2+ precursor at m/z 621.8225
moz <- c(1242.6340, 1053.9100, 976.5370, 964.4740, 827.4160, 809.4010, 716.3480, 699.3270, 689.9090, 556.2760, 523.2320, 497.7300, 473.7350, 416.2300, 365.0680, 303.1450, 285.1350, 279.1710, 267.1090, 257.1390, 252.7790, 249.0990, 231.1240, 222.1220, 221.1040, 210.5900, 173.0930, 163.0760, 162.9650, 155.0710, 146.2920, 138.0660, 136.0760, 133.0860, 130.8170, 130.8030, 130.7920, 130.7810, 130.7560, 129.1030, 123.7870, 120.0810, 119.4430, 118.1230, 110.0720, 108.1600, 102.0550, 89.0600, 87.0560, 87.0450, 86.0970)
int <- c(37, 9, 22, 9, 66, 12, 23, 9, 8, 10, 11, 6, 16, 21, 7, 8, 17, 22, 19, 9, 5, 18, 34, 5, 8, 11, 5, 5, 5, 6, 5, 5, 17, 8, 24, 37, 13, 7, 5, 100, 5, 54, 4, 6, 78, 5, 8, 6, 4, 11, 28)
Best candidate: EHFREKHFL, 99%
Modified residues: none
Theoretical neutral mass: 1241.6305 Da
Error: -0.1 ppm
Bonds covered: 5 of 8
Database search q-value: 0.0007
Protein match: E3 ubiquitin-protein ligase ZNF598 (ZNF598, Q86UK7)
Taxon: Homo sapiens
Interpreted peaks:
y2+ +FL 279.1710
y3+ +H 416.2300
y7+ 976.5370
b2+ +EH 267.1090
b5+ +FRE 699.3270
b6+ +K 827.4160
b7+ +H 964.4740
b8++ +F 556.2760
b2-H2O+ 249.0990
b6-H2O+ 809.4010
b7-H2O++ 473.7350
a1+ 102.0550
precursor+ 1242.6340
internal HF-CO 257.1390
internal HF 285.1350
immonium L/I 86.0970
immonium H 110.0720
immonium F 120.0810

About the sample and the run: The sample derives from Homo sapiens. Experimental condition: material: leukemic blasts; clinical group: acute myeloid leukemia; extract: MHC class I peptides. The workflow contained no protease digestion step. Run on Q Exactive HF.